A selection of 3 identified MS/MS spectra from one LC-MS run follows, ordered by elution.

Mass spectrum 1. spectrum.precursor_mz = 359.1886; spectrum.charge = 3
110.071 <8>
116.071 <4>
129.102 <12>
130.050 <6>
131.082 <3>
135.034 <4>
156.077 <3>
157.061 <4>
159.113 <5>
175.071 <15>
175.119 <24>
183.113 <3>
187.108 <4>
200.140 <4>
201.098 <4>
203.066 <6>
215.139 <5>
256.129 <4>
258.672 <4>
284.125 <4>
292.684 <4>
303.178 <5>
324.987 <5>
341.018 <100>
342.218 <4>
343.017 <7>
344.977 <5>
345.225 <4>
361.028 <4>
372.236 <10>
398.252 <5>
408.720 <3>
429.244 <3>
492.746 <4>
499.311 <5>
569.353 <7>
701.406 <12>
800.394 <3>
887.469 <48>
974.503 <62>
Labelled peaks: y1 175.119, y2 303.178, y3-H2O 398.252, y6++ 408.720, y5 701.406, y7 887.469, y8 974.503
Sequence: TSADREIQR
P(correct): 98%
Monoisotopic mass: 1074.5418 Da
Explained intensity: 37%
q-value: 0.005

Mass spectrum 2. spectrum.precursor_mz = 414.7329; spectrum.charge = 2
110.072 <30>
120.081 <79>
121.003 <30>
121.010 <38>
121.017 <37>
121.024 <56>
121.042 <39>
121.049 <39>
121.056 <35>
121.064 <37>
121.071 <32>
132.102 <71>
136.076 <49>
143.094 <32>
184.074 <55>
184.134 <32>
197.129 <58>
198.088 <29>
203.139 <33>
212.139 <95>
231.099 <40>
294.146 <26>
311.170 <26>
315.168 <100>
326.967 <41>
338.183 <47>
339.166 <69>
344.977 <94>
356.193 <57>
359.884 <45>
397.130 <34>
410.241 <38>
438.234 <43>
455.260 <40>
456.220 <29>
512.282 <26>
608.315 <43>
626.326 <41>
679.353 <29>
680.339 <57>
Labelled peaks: y1 132.102, y2 203.139, b3-H2O 338.183, b3-NH3 339.166, b3 356.193, b4-NH3 438.234, b4 455.260, b5 512.282, b6-H2O 608.315, b6 626.326, b7-H2O 679.353, b7-NH3 680.339
Sequence: QINVGNAL
P(correct): 95%
Monoisotopic mass: 827.4501 Da
Explained intensity: 30%
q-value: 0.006

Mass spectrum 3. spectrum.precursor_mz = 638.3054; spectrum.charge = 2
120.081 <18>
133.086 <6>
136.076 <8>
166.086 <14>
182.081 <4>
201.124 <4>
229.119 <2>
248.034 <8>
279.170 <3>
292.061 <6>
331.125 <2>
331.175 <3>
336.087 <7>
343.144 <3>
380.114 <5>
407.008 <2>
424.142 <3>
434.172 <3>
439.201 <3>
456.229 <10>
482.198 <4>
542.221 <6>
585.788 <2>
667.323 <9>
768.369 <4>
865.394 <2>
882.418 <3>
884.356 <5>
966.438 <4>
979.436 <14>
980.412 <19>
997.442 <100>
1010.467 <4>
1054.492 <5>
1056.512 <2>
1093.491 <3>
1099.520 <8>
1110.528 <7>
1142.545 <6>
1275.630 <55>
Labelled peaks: imm(F) 120.081, y1 166.086, DL-CO internal 201.124, DL internal 229.119, y2 279.170, TND internal 331.125, PMN internal 343.144, b4-NH3 439.201, b4 456.229, PNTND internal 542.221, b6 667.323, b7 768.369, b8-NH3 865.394, b8 882.418, b9-H2O 979.436, b9-NH3 980.412, b9 997.442, b10-NH3 1093.491, b10 1110.528
Sequence: IPMNPNTNDLF
P(correct): 95%
Monoisotopic mass: 1274.5965 Da
Explained intensity: 60%
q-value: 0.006

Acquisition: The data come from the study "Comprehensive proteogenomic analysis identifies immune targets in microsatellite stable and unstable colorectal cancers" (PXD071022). Taxonomy: Homo sapiens. Experimental condition: material: primary tumor tissue (colon); clinical group: colorectal adenocarcinoma; extract: HLA class I peptides (W6/32 immunoprecipitation). A protease was not used on the sample before the peptides were measured. Measured on Orbitrap Ascend.